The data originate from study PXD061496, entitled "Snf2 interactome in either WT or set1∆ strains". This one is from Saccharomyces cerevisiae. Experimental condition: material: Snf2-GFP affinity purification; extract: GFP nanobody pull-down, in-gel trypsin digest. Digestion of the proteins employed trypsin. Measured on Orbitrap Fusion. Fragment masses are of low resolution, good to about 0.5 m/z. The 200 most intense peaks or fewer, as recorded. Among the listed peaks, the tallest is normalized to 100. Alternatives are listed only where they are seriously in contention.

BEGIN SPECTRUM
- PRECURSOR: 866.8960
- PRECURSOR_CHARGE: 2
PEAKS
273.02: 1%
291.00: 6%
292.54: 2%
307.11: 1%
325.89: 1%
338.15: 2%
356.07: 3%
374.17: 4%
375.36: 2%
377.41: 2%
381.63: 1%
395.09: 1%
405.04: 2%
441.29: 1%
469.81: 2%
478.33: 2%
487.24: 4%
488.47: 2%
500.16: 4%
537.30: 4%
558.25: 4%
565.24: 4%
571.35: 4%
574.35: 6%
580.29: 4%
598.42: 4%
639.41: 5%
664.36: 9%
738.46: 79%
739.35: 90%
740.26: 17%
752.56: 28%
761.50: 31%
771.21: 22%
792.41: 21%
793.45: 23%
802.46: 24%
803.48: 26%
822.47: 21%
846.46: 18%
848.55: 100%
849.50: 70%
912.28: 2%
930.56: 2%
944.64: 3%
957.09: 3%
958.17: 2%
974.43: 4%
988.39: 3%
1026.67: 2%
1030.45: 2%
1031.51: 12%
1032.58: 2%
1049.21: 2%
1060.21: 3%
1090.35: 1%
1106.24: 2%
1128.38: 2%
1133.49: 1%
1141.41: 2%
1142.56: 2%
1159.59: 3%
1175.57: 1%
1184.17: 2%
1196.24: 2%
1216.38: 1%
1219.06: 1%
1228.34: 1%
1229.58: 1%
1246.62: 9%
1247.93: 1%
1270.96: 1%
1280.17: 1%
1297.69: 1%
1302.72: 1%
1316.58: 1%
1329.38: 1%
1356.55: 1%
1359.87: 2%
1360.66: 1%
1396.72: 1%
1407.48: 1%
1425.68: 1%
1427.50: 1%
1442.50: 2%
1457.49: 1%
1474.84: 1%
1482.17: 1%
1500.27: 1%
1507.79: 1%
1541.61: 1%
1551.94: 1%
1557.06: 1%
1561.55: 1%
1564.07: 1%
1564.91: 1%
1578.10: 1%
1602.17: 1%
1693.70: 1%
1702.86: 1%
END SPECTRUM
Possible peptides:
  (fo)-SGSNISQGQSSTGHTTR (0.20)
  SGS(fo)NISQGQSSTGHTTR (0.10)
  S(fo)GSNISQGQSSTGHTTR (0.10)
The doubt is over which residue is modified.
Explained peaks (best match): 377.41 is y3 | 571.35 is y5 | 846.46 is y8 | 1031.51 is y10 | 1159.59 is y11 | 580.29 is y11++ | 1246.62 is y12 | 374.17 is b4 | 487.24 is b5 | 574.35 is b6 | 356.07 is b4-H2O | 1032.58 is y10 13C